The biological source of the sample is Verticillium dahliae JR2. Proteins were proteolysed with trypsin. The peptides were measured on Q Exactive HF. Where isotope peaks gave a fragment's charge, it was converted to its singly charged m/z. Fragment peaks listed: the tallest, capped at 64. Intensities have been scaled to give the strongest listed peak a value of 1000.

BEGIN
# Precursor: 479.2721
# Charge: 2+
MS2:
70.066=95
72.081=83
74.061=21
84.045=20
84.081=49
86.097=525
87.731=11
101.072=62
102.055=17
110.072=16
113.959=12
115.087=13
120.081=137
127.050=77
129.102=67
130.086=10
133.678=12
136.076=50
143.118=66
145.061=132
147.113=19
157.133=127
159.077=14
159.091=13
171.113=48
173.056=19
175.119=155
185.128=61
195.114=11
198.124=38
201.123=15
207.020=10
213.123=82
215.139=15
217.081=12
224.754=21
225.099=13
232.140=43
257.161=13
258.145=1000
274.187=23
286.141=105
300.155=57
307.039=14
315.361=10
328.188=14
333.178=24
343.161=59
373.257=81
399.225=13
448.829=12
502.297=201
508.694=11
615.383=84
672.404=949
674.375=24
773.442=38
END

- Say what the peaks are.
  175.119  y1 +R
274.187  y2 +V
373.257  y3 +V
502.297  y4 +E
615.383  y5 +I
672.404  y6 +G
173.056  b1 +(cam)-D
286.141  b2 +L
343.161  b3 +G
257.161  y2-NH3
145.061  a1
258.145  a2
143.118  LG-CO internal
171.113  LG internal
300.155  GIE internal
328.188  EVV internal
399.225  GIEV internal
72.081  Imm-V
84.045  Imm-E-H2O
86.097  Imm-L/I
102.055  Imm-E

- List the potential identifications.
  (cam)-DLGIEVVR, probability 85% / D(cam)LGIEVVR, probability 5%

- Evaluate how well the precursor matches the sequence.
  m/z (calc) = 479.2718; error = +0.6 ppm.

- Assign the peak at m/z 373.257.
  At m/z 373.257: y3, corresponding to the last 3 residues (VVR), charge 1+.